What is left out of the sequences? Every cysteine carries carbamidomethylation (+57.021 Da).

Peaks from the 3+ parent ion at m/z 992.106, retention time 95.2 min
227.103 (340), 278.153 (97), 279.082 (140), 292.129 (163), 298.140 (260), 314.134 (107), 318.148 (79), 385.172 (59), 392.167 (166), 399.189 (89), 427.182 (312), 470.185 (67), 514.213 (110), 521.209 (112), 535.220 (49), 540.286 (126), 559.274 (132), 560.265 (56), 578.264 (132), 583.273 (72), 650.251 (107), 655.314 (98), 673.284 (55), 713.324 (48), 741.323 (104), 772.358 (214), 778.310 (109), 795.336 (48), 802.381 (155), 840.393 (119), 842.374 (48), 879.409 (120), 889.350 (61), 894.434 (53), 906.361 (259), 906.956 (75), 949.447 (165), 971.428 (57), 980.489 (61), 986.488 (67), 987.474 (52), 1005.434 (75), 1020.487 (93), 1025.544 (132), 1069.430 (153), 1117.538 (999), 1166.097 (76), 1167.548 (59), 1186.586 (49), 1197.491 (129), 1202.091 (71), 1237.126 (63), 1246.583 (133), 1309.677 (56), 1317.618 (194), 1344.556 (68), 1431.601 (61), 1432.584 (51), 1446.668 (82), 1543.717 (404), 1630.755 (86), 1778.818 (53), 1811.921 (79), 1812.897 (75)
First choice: M(+15.99)MLEEQQYQFSPEAEPAFFDYVMK - 0.80 / MM(+15.99)LEEQQYQFSPEAEPAFFDYVMK - 0.20
Source protein: CbbX (cbbX, D1J7C8); Organism: Ectocarpus siliculosus; Precursor neutral mass: 2973.296 Da
Peak identities (first sequence):
227.103 340 internal PE
278.153 97 y2
279.082 140 b2
292.129 163 internal QY
298.140 260 internal PEA
314.134 107 internal SPE
318.148 79 unknown
385.172 59 internal SPEA
392.167 166 b3
399.189 89 unknown
427.182 312 internal PEAE
470.185 67 unknown
514.213 110 unknown
521.209 112 b4
535.220 49 unknown
540.286 126 y4
559.274 132 y9++
560.265 56 unknown
578.264 132 internal PAFFD
583.273 72 unknown
650.251 107 b5
655.314 98 y5
673.284 55 unknown
713.324 48 unknown
741.323 104 internal PAFFDY
772.358 214 y13++
778.310 109 b6
795.336 48 unknown
802.381 155 y6
840.393 119 unknown
842.374 48 b7-CH4SO
879.409 120 unknown
889.350 61 b7-NH3
894.434 53 unknown
906.361 259 b7
906.956 75 unknown
949.447 165 y7
971.428 57 unknown
980.489 61 unknown
986.488 67 unknown
987.474 52 unknown
1005.434 75 b8-CH4SO
1020.487 93 y8
1025.544 132 unknown
1069.430 153 b8
1117.538 999 y9
1166.097 76 unknown
1167.548 59 unknown
1186.586 49 unknown
1197.491 129 b9
1202.091 71 unknown
1237.126 63 unknown
1246.583 133 y10
1309.677 56 unknown
1317.618 194 y11
1344.556 68 b10
1431.601 61 b11
1432.584 51 unknown
1446.668 82 y12
1543.717 404 y13
1630.755 86 y14
1778.818 53 unknown
1811.921 79 unknown
1812.897 75 unknown

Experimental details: The sample was sourced from Ectocarpus siliculosus. Experimental condition: strain: Ec32; material: histones from isolated nuclei; extract: acid-extracted histones, SDS-PAGE gel band, protease digest. enzyme=trypsin. Measured on Q Exactive HF-X (HCD).